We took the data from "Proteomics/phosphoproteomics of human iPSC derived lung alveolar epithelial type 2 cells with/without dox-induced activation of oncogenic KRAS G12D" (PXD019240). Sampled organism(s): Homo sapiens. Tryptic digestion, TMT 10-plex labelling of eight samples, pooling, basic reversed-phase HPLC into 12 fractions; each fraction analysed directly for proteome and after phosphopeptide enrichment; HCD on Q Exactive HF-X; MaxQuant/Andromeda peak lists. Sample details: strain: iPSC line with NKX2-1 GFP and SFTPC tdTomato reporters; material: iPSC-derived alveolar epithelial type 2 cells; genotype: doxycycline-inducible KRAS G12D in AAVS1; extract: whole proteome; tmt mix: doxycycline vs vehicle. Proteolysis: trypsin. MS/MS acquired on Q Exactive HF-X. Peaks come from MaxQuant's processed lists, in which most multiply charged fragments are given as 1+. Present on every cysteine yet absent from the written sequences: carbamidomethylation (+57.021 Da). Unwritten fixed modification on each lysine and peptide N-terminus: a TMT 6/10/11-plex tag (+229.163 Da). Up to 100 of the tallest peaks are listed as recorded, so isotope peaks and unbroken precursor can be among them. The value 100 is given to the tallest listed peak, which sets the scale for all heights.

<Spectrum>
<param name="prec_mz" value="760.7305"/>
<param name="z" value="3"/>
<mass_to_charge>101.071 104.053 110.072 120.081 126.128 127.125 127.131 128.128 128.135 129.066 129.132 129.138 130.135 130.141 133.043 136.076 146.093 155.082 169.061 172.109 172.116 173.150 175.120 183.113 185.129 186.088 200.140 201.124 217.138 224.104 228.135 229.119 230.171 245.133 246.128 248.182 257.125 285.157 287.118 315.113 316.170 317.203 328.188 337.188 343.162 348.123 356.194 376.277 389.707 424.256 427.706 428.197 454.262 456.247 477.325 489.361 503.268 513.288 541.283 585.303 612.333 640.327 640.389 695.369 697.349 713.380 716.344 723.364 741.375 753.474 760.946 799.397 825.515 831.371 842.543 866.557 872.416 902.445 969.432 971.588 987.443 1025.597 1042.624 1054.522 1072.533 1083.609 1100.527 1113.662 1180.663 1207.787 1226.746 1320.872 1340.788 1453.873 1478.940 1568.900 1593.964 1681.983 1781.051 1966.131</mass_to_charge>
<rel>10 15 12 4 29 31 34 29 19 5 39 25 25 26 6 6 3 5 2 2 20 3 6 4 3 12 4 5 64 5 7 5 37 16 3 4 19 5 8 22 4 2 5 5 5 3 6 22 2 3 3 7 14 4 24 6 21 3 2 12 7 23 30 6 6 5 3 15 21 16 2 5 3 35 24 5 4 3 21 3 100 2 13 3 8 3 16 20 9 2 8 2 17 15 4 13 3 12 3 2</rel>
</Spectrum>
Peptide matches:
1. TGDHTMDIPGCLLYTK (99%)
PTMs: only the fixed ones; Bonds covered: 12 of 15; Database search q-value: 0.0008; Protein match: Queuine tRNA-ribosyltransferase accessory subunit 2 (QTRT2, Q9H974); Residues: 23-38; Measured neutral mass: 2279.170 Da
Interpreted peaks: 376.277 -> y1, 477.325 -> y2, 640.389 -> y3, 753.474 -> y4, 866.557 -> y5, 1083.609 -> y7, 1180.663 -> y8, 503.268 -> b3, 640.327 -> b4, 741.375 -> b5, 872.416 -> b6, 987.443 -> b7, 1100.527 -> b8, 723.364 -> b5-H2O, 427.706 -> b6-H2O^2+, 969.432 -> b7-H2O, 612.333 -> a4, 713.380 -> a5, 1072.533 -> a8, 315.113 -> int PGC, 348.123 -> int TMD, 428.197 -> int IPGC, 541.283 -> int PGCLL, 104.053 -> imm M, 110.072 -> imm H, 133.043 -> imm C(cam), 136.076 -> imm Y, 230.171 -> whole tag, 126.128 -> reporter ion, 127.125 -> reporter ion, 127.131 -> reporter ion, 128.128 -> reporter ion, 128.135 -> reporter ion, 129.132 -> reporter ion, 129.138 -> reporter ion, 130.135 -> reporter ion, 130.141 -> reporter ion